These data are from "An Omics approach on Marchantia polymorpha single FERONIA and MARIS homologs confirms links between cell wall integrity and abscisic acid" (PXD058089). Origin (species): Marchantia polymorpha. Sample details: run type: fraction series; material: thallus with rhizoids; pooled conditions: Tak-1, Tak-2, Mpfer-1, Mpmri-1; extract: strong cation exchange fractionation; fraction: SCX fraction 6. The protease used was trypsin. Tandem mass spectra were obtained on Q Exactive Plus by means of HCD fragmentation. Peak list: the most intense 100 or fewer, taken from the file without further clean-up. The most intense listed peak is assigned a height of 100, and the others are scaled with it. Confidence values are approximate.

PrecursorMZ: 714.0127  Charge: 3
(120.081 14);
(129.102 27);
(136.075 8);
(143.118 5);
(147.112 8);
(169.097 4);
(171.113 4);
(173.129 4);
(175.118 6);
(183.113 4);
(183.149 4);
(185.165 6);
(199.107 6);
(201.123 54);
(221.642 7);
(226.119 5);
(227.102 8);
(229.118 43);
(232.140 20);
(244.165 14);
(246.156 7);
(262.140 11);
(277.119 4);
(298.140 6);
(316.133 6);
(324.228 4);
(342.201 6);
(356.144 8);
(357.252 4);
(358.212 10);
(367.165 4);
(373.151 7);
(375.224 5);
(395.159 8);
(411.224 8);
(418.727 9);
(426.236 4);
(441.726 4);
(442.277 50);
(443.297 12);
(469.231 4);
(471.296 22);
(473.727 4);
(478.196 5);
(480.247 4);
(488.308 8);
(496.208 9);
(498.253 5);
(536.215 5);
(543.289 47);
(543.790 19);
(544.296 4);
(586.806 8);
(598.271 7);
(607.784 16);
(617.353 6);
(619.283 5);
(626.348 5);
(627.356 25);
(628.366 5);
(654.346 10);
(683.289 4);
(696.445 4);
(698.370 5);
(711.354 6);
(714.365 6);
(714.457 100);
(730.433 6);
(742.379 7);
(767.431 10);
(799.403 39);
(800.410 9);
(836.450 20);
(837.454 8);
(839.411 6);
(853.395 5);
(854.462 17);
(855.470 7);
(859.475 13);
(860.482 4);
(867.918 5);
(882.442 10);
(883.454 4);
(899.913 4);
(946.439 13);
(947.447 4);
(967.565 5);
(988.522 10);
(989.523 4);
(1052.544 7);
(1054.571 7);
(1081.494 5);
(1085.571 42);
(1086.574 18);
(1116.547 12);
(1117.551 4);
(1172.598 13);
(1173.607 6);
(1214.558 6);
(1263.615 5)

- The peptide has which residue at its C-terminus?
  Arginine, symbol R.

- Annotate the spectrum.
  y_1+ 175.118, y_2+ 232.140, y_4+ 442.277, y_4++ 221.642, y_6+ 627.356, y_7+ 742.379, y_8+ 799.403, y_9+ 946.439, y_9++ 473.727, y_11+ 1116.547, y_12+ 1263.615, y_17++ 899.913, b_2+ 229.118, b_3+ 342.201, b_10+ 1081.494, y_9-CH4SO+ 882.442, y_9-CH4SO++ 441.726, y_11-CH4SO+ 1052.544, y_17-CH4SO++ 867.918, a_2+ 201.123, internal GPA 226.119, internal PAM[+15.9949] 316.133, internal GPAM[+15.9949] 373.151, F immonium 120.081, Y immonium 136.075, y_8+ isotope 800.410, y_9+ isotope 947.447, y_11+ isotope 1117.551

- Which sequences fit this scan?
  {"DLIGPAM[+15.9949]YFGLM[+15.9949]GDGQPIGR": 0.99}
Another precursor seems to contribute: DLKPAELSLSPEELELLDK, charge 3, m/z 713.72; its peaks: y_1+ 147.112, y_2+ 262.140, y_3+ 375.224, y_4+ 488.308, y_5+ 617.353, b_6+ 654.346, y_6+ 730.433, b_7+ 767.431, b_8+ 854.462, y_7+ 859.475, y_8+ 988.522, b_10+ 1054.571, y_9+ 1085.571, y_10+ 1172.598